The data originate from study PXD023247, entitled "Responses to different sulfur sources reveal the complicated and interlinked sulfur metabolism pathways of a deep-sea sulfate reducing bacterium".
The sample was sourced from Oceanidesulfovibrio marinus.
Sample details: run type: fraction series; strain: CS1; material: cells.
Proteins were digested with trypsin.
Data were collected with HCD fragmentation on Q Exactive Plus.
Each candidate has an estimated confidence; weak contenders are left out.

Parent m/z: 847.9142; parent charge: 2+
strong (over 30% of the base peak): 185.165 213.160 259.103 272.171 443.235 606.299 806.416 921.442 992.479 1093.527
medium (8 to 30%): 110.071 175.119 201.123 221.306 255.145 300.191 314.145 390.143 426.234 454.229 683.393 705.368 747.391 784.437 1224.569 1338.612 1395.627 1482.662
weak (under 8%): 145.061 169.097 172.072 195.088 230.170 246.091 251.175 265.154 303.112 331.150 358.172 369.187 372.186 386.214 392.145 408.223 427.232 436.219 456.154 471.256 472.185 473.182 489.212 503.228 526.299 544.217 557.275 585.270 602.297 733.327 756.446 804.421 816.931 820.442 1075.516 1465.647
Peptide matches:
  VLSGNMTADTVYGNPR - confident, 99%
Elemental formula: C71H115N21O25S | Theoretical neutral mass: 1693.8094 Da | Matched intensity: 80% | From protein: Elongation factor G (fusA, A0A6P1ZPD8) | Location: 320-335 | Organism: Oceanidesulfovibrio marinus | Observed mass: 1693.814 Da
Fragment assignments: 145.061 = internal-SG, 172.072 = internal-GN, 175.119 = y1, 185.165 = a2, 201.123 = internal-LS, 213.160 = b2, 246.091 = internal-NM, 255.145 = y2-NH3, 259.103 = internal-SGN, 272.171 = y2, 300.191 = b3, 303.112 = internal-GNM, 369.187 = y3-NH3, 372.186 = internal-LSGN, 386.214 = y3, 390.143 = internal-SGNM, 443.235 = y4, 454.229 = b5-NH3, 471.256 = b5, 585.270 = b6-NH3, 602.297 = b6, 606.299 = y5, 705.368 = y6, 733.327 = y14-NH3^2+, 806.416 = y7, 921.442 = y8, 992.479 = y9, 1075.516 = y10-H2O, 1093.527 = y10, 1224.569 = y11, 1338.612 = y12, 1395.627 = y13, 1465.647 = y14-NH3, 1482.662 = y14